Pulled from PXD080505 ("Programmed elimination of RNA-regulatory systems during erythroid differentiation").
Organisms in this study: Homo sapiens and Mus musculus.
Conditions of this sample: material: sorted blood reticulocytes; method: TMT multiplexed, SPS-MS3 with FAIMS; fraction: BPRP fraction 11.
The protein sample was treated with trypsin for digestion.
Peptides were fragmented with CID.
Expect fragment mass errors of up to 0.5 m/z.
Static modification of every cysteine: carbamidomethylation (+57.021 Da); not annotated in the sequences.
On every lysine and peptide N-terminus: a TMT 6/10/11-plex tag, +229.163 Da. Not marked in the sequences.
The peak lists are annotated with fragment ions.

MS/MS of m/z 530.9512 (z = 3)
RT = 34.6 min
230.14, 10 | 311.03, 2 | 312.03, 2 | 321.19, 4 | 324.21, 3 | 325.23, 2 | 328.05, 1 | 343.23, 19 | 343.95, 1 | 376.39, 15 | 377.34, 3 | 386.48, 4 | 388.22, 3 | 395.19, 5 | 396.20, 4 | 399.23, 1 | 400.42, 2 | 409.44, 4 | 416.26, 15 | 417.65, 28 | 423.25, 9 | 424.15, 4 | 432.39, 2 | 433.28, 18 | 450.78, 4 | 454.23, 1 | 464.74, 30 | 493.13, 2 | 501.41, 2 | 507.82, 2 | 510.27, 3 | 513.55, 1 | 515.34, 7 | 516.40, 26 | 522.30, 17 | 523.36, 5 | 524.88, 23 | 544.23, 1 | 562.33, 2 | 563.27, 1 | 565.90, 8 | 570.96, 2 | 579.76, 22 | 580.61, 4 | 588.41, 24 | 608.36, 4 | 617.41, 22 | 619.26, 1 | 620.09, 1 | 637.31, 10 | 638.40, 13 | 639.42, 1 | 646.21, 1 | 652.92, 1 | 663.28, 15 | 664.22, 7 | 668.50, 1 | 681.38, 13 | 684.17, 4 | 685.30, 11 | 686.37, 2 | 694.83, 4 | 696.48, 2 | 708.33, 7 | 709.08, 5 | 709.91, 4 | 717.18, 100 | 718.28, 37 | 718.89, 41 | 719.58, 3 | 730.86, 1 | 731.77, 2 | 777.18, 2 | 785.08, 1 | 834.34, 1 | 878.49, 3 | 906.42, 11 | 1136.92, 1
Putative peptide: unknown
Measured neutral mass: 1589.832 Da